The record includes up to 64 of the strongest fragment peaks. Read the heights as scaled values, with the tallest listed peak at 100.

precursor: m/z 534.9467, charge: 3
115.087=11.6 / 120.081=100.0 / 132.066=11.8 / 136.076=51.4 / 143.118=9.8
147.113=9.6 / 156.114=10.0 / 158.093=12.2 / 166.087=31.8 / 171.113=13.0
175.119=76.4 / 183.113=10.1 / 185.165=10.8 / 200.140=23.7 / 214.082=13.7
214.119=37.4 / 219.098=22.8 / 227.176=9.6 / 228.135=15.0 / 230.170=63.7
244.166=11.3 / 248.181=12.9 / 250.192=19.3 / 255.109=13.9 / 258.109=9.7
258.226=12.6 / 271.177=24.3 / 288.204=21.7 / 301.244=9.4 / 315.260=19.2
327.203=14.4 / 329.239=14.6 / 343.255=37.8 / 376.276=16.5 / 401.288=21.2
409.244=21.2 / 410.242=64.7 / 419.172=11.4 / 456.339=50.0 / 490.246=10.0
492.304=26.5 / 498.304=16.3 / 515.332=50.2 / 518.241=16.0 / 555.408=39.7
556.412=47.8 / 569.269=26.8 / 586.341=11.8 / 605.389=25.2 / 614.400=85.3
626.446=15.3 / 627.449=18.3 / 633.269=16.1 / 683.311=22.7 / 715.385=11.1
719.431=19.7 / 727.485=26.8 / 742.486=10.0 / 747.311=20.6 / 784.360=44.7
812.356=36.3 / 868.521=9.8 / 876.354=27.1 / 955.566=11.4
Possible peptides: {"DRM(+15.99)VDNEIVNILR": "very strong"}
Mass error: -0.8 ppm
Bond coverage: 10 of 12
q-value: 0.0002
Order not shown by the fragments: D1-M3
Fragment ions:
175.12  y1
288.20  y2
401.29  y3
515.33  y4
614.40  y5
727.49  y6
419.17  b3
518.24  b4
633.27  b5
747.31  b6
876.35  b7
158.09  y1-NH3
271.18  y2-NH3
498.30  y4-NH3
255.11  b2-NH3
569.27  b5-CH4SO
683.31  b6-CH4SO
812.36  b7-CH4SO
490.25  a4
327.20  int IVN

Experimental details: The biological material was derived from Drosophila melanogaster. Experimental condition: extract: iPOND streptavidin pull-down of EdU-labelled nascent chromatin; multiplexed conditions: EdU pulse and thymidine chase replicates. enzyme=trypsin. Acquired with HCD fragmentation.